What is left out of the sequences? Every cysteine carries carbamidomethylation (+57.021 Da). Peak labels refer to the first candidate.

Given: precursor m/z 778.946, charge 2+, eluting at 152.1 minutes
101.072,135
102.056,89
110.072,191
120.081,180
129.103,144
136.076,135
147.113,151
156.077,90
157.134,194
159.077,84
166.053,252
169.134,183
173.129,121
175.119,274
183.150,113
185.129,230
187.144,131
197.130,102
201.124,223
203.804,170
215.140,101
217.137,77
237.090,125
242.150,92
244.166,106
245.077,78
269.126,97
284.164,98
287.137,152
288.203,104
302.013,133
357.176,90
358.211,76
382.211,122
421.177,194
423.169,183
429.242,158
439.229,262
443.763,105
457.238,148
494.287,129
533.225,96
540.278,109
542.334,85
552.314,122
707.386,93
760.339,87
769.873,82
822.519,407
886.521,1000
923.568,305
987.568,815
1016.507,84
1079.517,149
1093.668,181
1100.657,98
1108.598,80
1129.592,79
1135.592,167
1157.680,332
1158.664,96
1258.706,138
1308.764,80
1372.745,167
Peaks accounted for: y7+ 886.521; y8+ 987.568; y7-CH4SO+ 822.519; y10+ 1157.680; y8-CH4SO+ 923.568; y1+ 175.119; b6-H2O+ 439.229; b2+ 185.129; a2+ 157.134; y10-CH4SO+ 1093.668; AGGT internal 287.137; b6+ 457.238; immonium Q 101.072; IT-CO internal 187.144; y8++ 494.287; b5-H2O+ 382.211; b7-H2O+ 552.314; y7++ 443.763; y2+ 288.203; IT-H2O internal 197.130; IT internal 215.140; y9+ 1100.657; b3+ 242.150; GT internal 159.077; y13-CH4SO+ 1308.764
Best candidate: IAGGTGITPM(ox)LQLIR
Confidence: 85%
Not ruled out: IAGGTGITP(ox)MLQLIR 10%
Too few site-determining ions to place the modification firmly.
Elemental formula: C68H121N19O20S
Intensity explained: 53%
Backbone bonds with an ion: 8 of 14
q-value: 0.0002
Precursor neutral mass: 1555.877 Da
Order taken from the database: I1-A2, G4-T5, P9-L13

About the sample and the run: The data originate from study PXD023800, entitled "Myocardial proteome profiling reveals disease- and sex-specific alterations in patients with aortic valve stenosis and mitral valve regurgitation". Source species: Homo sapiens. Left ventricular myocardial biopsies from patients with aortic valve stenosis, mitral valve regurgitation and healthy donor hearts were profiled by label-free proteomics to find disease- and sex-specific protein changes. Individual samples were measured on an Orbitrap Fusion, and a pooled reference peptide mix from all groups was measured on a Q Exactive HF-X. Sample details: run type: pooled QC; method: Q Exactive HF-X, label-free data-dependent acquisition, unfractionated. Proteolysis: trypsin. Peptide fragmentation: HCD.